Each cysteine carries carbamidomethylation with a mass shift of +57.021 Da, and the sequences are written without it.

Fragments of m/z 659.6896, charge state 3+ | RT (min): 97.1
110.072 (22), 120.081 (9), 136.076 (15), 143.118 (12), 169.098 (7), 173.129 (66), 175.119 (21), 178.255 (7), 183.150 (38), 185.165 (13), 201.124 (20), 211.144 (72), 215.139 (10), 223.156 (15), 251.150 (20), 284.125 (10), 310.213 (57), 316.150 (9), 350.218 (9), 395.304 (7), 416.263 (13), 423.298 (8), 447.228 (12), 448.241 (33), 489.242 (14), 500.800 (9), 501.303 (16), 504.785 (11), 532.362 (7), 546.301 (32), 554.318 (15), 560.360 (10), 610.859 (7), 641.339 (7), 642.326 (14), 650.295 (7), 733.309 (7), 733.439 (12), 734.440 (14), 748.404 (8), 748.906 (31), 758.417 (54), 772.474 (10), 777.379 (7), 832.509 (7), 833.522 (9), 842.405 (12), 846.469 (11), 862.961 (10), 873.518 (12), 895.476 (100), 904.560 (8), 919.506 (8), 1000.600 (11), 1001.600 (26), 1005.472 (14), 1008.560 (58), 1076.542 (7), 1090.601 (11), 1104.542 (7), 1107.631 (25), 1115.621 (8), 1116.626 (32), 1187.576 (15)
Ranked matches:
  LDIAHEYYVTIIVNSAR - high
Modifications: none; Molecular formula: C90H141N23O27; Mass error: +5.2 ppm; Intensity explained: 17%; Cleavages seen: 7 of 16; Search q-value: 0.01
Fragment annotation:
mz,ion
110.072,imm(H)
136.076,imm(Y)
175.119,y1
201.124,a2
447.228,y4
546.301,y5
641.339,y11-NH3++
772.474,y7
842.405,b7
873.518,y8
1005.472,b8
1076.542,a9
1104.542,b9
1187.576,b10-H2O

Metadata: In terms of species, the sample is from Moorella thermoacetica ATCC 39073. Experimental condition: strain: ATCC 39073. Digest: trypsin. Fragmentation by HCD; spectra measured on Orbitrap Fusion Lumos.